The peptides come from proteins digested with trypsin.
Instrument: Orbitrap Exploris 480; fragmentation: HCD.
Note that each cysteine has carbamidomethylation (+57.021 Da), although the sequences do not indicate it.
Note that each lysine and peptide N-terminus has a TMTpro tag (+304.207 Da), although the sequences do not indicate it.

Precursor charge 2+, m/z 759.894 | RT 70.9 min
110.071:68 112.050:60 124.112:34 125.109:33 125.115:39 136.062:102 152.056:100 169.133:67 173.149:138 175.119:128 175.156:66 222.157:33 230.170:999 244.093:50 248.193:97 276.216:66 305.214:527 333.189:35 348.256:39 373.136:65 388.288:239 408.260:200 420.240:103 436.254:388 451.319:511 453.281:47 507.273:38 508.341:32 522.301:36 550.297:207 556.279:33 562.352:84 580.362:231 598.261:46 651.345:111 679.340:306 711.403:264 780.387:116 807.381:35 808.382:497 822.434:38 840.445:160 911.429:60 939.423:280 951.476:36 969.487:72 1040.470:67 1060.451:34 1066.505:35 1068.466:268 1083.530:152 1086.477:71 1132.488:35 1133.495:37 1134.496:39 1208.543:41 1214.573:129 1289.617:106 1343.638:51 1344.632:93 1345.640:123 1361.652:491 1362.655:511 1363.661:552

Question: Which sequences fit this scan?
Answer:
1. MNEEMEK, 99%

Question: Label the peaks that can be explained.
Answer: 305.21 -> cleaved tag, 373.14 -> int. NEE, 408.26 -> a1, 436.25 -> b1, 451.32 -> y1, 522.30 -> a2, 550.30 -> b2, 562.35 -> y2-H2O, 580.36 -> y2, 651.35 -> a3, 679.34 -> b3, 711.40 -> y3, 780.39 -> a4, 808.38 -> b4, 822.43 -> y4-H2O, 840.45 -> y4, 911.43 -> a5, 939.42 -> b5, 951.48 -> y5-H2O, 969.49 -> y5, 1040.47 -> a6, 1066.51 -> y6-NH3, 1068.47 -> b6, 1083.53 -> y6